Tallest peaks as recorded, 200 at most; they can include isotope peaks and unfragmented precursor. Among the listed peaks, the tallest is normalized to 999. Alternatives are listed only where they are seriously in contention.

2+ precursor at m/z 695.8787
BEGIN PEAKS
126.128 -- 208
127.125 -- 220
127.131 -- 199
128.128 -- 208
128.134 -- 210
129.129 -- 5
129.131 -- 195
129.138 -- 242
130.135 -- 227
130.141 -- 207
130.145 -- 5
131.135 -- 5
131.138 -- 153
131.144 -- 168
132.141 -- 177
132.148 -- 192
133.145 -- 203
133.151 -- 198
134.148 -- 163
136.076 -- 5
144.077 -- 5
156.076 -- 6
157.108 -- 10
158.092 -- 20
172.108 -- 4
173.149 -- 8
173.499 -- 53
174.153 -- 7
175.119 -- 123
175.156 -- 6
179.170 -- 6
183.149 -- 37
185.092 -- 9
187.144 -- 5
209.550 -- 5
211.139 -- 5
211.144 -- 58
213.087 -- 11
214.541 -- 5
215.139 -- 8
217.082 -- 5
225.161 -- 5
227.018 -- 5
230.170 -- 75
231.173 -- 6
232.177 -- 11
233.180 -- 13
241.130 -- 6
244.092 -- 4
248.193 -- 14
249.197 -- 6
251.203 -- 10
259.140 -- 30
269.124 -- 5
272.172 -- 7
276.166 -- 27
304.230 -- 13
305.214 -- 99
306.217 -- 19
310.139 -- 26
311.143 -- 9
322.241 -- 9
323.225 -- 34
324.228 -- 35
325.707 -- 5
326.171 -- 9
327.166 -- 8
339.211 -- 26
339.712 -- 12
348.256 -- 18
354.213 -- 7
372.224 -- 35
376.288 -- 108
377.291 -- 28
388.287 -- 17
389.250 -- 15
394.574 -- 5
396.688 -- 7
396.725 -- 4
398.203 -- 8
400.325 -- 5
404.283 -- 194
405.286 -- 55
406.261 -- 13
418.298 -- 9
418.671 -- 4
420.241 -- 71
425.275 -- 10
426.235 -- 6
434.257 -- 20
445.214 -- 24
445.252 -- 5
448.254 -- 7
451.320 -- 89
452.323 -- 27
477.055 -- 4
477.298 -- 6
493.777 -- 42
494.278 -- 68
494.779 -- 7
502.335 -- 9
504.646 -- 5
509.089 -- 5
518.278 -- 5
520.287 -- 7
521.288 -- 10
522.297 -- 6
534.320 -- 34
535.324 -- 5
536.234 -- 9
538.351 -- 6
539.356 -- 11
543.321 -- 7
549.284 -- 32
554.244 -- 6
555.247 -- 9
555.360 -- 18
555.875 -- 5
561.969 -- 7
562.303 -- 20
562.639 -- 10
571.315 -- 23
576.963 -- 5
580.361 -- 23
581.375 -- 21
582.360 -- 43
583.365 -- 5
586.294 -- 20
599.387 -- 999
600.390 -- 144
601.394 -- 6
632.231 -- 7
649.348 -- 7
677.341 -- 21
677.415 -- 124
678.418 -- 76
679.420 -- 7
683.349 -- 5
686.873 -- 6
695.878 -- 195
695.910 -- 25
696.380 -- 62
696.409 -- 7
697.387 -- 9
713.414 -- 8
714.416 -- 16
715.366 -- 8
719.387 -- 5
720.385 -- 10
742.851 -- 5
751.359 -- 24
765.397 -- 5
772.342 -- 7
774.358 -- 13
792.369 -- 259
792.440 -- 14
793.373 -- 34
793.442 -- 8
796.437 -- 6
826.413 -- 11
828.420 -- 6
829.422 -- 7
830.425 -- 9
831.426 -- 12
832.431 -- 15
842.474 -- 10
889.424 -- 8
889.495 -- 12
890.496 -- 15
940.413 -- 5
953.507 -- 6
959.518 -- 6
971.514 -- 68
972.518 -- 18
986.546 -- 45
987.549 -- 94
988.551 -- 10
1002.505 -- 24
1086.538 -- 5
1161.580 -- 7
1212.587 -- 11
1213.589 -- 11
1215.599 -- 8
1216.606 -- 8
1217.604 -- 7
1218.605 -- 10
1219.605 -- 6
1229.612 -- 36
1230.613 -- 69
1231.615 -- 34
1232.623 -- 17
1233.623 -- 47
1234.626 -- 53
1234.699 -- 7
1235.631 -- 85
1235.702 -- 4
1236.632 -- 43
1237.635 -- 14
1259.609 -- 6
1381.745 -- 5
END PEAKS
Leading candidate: [TMTpro]-DEQDPLLTR, probability 0.99
PTMs: a TMTpro tag on the N-terminus | Precursor error: +0.3 ppm | Matched intensity: 69% | Cleavages seen: 8 of 8 | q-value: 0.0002 | Residues whose order the peaks leave open: none
Annotated peaks: 599.387 -> y5; 792.369 -> b4; 129.138 -> tag reporter; 130.135 -> tag reporter; 127.125 -> tag reporter; 128.134 -> tag reporter; 126.128 -> tag reporter; 128.128 -> tag reporter; 130.141 -> tag reporter; 133.145 -> tag reporter; 127.131 -> tag reporter; 133.151 -> tag reporter; 695.878 -> parent²⁺; 129.131 -> tag reporter; 132.148 -> tag reporter; 132.141 -> tag reporter; 131.144 -> tag reporter; 134.148 -> tag reporter; 131.138 -> tag reporter; 600.390 -> y5+i; 175.119 -> y1; 305.214 -> whole tag; 420.241 -> b1; 971.514 -> y8; 696.380 -> parent²⁺+i; 211.144 -> int PL; 582.360 -> y5-NH3; 183.149 -> int PL-CO; 372.224 -> y3-NH3; 324.228 -> int PLL; 793.373 -> b4+i; 549.284 -> b2; 259.140 -> y2-NH3; 276.166 -> y2; 1002.505 -> b6; 677.341 -> b3; 581.375 -> y5-H2O; 158.092 -> y1-NH3; 306.217 -> whole tag+i; 972.518 -> y8+i; 714.416 -> y6; 389.250 -> y3; 774.358 -> b4-H2O; 213.087 -> int DP; 425.275 -> int PLLT; 157.108 -> y1-H2O; 521.288 -> a2; 842.474 -> y7; 502.335 -> y4; 185.092 -> int DP-CO; 326.171 -> int DPL; 215.139 -> int LT; 889.424 -> b5; 649.348 -> a3; 953.507 -> y8-H2O; 601.394 -> y5+2i; 686.873 -> parent-H2O²⁺; 583.365 -> y5-NH3+i; 187.144 -> int LT-CO; 131.135 -> tag reporter; 129.129 -> tag reporter; 130.145 -> tag reporter; 244.092 -> int QD

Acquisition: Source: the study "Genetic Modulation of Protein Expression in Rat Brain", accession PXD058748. The sample under study is from Rattus norvegicus. Sample conditions: material: whole brain. Digestion was done with trypsin. Instrument: Orbitrap Fusion, HCD.